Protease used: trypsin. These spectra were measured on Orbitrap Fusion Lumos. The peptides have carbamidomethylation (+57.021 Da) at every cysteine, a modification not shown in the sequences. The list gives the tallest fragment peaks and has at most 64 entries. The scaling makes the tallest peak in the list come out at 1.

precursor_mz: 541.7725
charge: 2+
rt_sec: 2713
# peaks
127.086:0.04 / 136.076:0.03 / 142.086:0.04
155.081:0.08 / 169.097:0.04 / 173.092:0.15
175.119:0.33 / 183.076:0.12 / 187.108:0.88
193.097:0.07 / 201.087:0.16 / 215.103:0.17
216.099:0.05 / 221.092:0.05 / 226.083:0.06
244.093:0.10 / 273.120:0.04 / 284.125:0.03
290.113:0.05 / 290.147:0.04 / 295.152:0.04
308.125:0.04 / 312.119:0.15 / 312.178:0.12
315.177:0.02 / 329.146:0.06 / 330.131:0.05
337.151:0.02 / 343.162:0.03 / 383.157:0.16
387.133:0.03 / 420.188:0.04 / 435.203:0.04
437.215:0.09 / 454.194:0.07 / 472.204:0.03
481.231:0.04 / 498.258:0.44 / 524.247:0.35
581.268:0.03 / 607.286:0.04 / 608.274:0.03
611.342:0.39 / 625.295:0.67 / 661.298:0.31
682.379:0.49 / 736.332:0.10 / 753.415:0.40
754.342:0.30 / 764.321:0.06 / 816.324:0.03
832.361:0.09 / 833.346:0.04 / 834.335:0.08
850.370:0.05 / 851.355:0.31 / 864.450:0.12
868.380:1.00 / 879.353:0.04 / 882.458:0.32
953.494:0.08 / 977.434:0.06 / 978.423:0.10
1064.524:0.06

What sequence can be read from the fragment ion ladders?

The neutral mass is 1081.530 Da for the 2+ precursor at m/z 541.7725.

y series from the C-terminal end, starting value H2O + H+ (19.018):
y1 175.119: +156.101 = R
y2 312.178: +137.059 = H
y3 498.258: +186.080 = W
y4 611.342: +113.084 = L/I
y5 682.379: +71.037 = A
y6 753.415: +71.036 = A
y7 882.458: +129.043 = E
y8 953.494: +71.036 = A
Difference between MH+ and the last y ion: 129.04 = E

b series, read from the N-terminus, starting from a proton (1.007):
b2 201.087: +200.080 = a gap consistent with A + E
b3 330.131: +129.044 = E
b5 472.204: +142.073 = possibly A + A

The matched peptide reads EAEAAIWHR and has a calculated mass of 1081.530 Da. The masses do not tell L from I, so that choice is not read from the ladders.

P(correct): 99%
Peak assignments: a(2) (173.092), y(1) (175.119), b(2)-H2O (183.076), b(2) (201.087), y(2)-NH3 (295.152), b(3)-H2O (312.119), y(2) (312.178), b(3) (330.131), internal AEAA (343.162), b(4)-H2O (383.157), b(5)-H2O (454.194), b(5) (472.204), y(3)-NH3 (481.231), y(3) (498.258), y(4) (611.342), y(5) (682.379), y(6) (753.415), y(7)-H2O (864.450), y(7) (882.458), y(8) (953.494)